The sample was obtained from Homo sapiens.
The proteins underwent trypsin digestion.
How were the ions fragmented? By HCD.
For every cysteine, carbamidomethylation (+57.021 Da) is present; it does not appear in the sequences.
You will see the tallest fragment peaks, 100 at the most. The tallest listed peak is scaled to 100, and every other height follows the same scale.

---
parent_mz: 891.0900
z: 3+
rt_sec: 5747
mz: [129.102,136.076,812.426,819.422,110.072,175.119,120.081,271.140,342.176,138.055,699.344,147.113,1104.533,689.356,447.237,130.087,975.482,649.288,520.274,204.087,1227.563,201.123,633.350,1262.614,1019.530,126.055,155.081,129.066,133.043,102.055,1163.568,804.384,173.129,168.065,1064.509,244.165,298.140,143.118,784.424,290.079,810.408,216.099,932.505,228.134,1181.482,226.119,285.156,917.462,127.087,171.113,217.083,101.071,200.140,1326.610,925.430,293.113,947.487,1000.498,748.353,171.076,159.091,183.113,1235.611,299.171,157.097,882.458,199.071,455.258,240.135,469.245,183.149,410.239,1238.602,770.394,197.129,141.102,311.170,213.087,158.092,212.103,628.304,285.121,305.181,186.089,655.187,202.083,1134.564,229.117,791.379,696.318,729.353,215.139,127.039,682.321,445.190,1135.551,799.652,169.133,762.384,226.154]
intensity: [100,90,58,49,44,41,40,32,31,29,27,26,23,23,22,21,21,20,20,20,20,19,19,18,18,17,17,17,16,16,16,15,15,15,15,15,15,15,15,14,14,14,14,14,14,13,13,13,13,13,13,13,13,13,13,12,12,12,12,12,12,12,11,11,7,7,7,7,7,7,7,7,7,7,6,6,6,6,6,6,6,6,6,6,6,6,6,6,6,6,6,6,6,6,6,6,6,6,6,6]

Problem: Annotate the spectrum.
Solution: [(101.07, "immonium Q"), (102.06, "immonium E"), (129.10, "y1-H2O"), (130.09, "y1-NH3"), (133.04, "immonium C(cam)"), (136.08, "immonium Y"), (147.11, "y1"), (200.14, "a2"), (201.12, "y2-NH3"), (228.13, "b2"), (305.18, "y3"), (520.27, "y5"), (628.30, "b5"), (633.35, "y6"), (682.32, "b6-NH3"), (699.34, "b6"), (812.43, "b7"), (819.42, "y8"), (932.51, "y9"), (975.48, "b8"), (1019.53, "y10"), (1104.53, "b9"), (1134.56, "y11"), (1227.56, "b22++"), (1235.61, "y12")]

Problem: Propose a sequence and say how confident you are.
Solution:
1. VQRDEAIYECTATN(deam)SLGEINTSAK	very high

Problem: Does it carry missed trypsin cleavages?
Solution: 1: after R3.

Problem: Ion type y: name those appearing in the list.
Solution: y1, y3, y5, y6, y8, y9, y10, y11 and y12.

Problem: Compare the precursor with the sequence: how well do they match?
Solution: theoretical_mz=891.0887; error=+1.5 ppm.